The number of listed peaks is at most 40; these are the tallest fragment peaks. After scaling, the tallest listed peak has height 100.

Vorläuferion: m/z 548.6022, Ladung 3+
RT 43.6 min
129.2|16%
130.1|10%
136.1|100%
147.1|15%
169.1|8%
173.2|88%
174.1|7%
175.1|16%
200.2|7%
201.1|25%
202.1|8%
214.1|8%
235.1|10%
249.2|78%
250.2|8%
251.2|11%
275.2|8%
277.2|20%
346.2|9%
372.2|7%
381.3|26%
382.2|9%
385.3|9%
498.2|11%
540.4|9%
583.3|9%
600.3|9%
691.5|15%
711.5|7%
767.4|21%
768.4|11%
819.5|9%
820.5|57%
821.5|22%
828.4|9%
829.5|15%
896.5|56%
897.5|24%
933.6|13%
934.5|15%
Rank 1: VNEQVFVSGTSDPHK (0.90)
PTMs: none
Calculated mass: 1642.7951 Da
Mass error: -6.3 ppm
Matched intensity: 9%
Backbone bonds with an ion: 5 of 14
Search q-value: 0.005
Protein: RNA helicase (AB1Y20_020758, A0AB34JYJ2)
Protein positions: 186-200
Species: Prymnesium parvum
Residues whose order the peaks leave open: V1-N2, E3-V7, S8-T10, S11-D12, P13-H14
Peak annotations: 147.1 is y1; 381.3 is y3; 583.3 is y5; 828.4 is y8; 214.1 is b2; 382.2 is y3 isotope

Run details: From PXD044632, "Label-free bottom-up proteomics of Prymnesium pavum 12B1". Species: Prymnesium parvum. Experimental condition: strain: 12B1; material: lyophilized cell pellet; extract: tryptic peptides (urea/SDS lysate). Digestion enzyme: trypsin. Spectra were recorded on Orbitrap Fusion using HCD fragmentation. Fragment masses are of low resolution, good to about 0.5 m/z.